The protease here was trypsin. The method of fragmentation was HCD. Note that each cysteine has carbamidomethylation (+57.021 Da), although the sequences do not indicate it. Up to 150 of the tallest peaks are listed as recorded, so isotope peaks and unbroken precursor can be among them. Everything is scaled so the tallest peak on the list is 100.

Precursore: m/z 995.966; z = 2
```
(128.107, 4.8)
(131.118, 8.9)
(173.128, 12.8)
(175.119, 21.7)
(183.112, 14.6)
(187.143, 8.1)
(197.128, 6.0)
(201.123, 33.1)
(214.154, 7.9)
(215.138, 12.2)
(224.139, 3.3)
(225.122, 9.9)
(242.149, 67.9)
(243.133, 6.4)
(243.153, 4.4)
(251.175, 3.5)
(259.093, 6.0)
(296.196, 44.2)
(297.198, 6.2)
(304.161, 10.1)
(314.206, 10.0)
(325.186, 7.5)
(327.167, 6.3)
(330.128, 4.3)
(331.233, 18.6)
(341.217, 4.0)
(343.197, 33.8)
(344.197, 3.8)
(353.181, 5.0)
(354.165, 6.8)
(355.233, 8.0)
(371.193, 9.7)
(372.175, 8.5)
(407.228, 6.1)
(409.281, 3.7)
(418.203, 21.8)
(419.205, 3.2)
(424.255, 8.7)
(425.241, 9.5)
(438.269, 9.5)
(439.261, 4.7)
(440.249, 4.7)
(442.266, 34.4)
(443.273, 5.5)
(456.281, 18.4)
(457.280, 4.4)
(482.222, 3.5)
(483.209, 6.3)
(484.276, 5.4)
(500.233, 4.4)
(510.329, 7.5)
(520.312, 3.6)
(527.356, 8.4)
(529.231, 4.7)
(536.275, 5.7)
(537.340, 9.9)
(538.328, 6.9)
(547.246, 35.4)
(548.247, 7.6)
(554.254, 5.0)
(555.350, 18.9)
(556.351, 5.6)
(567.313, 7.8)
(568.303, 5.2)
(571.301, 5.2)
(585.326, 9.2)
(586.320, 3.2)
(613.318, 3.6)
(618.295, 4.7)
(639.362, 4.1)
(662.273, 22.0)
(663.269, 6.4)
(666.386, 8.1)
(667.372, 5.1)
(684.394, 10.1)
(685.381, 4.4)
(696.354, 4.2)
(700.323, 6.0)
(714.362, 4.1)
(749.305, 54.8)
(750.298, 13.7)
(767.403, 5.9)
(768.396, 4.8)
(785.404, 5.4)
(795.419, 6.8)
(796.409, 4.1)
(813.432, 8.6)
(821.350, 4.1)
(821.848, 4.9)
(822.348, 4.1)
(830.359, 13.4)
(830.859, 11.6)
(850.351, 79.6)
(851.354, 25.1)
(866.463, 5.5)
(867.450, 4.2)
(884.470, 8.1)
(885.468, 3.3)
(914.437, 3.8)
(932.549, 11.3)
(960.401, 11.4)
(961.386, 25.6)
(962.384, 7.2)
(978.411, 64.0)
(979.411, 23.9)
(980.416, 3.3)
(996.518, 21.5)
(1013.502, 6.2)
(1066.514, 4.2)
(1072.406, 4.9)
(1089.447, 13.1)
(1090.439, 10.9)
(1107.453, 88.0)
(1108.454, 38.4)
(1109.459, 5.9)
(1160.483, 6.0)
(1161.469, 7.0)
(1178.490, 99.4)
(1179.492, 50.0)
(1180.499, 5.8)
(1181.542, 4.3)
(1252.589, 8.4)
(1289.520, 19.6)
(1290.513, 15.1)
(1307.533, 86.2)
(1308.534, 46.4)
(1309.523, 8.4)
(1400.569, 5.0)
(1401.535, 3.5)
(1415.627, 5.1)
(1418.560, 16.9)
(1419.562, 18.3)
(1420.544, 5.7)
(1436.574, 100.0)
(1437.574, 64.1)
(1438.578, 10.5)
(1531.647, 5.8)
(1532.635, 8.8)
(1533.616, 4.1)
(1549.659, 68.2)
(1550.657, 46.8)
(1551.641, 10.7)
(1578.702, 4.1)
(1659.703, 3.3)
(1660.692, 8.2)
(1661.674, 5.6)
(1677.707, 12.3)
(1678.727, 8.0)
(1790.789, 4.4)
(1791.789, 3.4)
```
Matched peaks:
m/z 175.119: y1 +R
m/z 304.161: y2 +E
m/z 418.203: y3 +N
m/z 547.246: y4 +E
m/z 662.273: y5 +D
m/z 749.305: y6 +S
m/z 850.351: y7 +T
m/z 978.411: y8 +Q
m/z 1107.453: y9 +E
m/z 1178.490: y10 +A
m/z 1307.533: y11 +E
m/z 1436.574: y12 +E
m/z 1549.659: y13 +L
m/z 1677.707: y14 +Q
m/z 1790.789: y15 +L
m/z 201.123: b2 +VT
m/z 314.206: b3 +L
m/z 442.266: b4 +Q
m/z 555.350: b5 +L
m/z 684.394: b6 +E
m/z 813.432: b7 +E
m/z 884.470: b8 +A
m/z 529.231: y4-H2O
m/z 960.401: y8-H2O
m/z 961.386: y8-NH3
m/z 1089.447: y9-H2O
m/z 1160.483: y10-H2O
m/z 1161.469: y10-NH3
m/z 1289.520: y11-H2O
m/z 1418.560: y12-H2O
m/z 1531.647: y13-H2O
m/z 1532.635: y13-NH3
m/z 1659.703: y14-H2O
m/z 1660.692: y14-NH3
m/z 830.359: y14-H2O²⁺
m/z 183.112: b2-H2O
m/z 296.196: b3-H2O
m/z 424.255: b4-H2O
m/z 425.241: b4-NH3
m/z 537.340: b5-H2O
m/z 666.386: b6-H2O
m/z 795.419: b7-H2O
m/z 796.409: b7-NH3
m/z 866.463: b8-H2O
m/z 867.450: b8-NH3
m/z 173.128: a2
m/z 527.356: a5
m/z 187.143: int(TL-CO)
m/z 197.128: int(TL-H2O)
m/z 214.154: int(LQ-CO)
m/z 215.138: int(TL)
m/z 225.122: int(LE-H2O)
m/z 242.149: int(LQ)
m/z 243.133: int(LE)
m/z 259.093: int(EE)
m/z 325.186: int(TLQ-H2O)
m/z 330.128: int(EEA)
m/z 343.197: int(TLQ)
m/z 353.181: int(QLE-H2O)
m/z 354.165: int(LEE-H2O)
m/z 355.233: int(LQL)
m/z 371.193: int(QLE)
m/z 372.175: int(LEE)
m/z 456.281: int(TLQL)
m/z 484.276: int(LQLE)
m/z 500.233: int(QLEE)
m/z 243.153: int(LQ) M+1
m/z 297.198: b3-H2O M+1
m/z 344.197: int(TLQ) M+1
m/z 419.205: y3 M+1
m/z 457.280: int(TLQL) M+1
m/z 548.247: y4 M+1
m/z 556.351: b5 M+1
m/z 830.859: y14-H2O²⁺ M+1
m/z 851.354: y7 M+1
m/z 885.468: b8 M+1
m/z 962.384: y8-NH3 M+1
m/z 979.411: y8 M+1
m/z 980.416: y8 M+2
m/z 1108.454: y9 M+1
m/z 1109.459: y9 M+2
m/z 1179.492: y10 M+1
m/z 1180.499: y10 M+2
m/z 1290.513: y11-H2O M+1
m/z 1308.534: y11 M+1
m/z 1419.562: y12-H2O M+1
m/z 1437.574: y12 M+1
m/z 1438.578: y12 M+2
m/z 1550.657: y13 M+1
m/z 1791.789: y15 M+1
Shortlist: {"VTLQLEEAEQTSDENER": "secure"}
Chemical formula: C80H131N23O36; Monoisotopic mass: 1989.9127 Da; Matched intensity: 83%; Measured neutral mass: 1989.917 Da; Order not fixed by the main ion series: V1-T2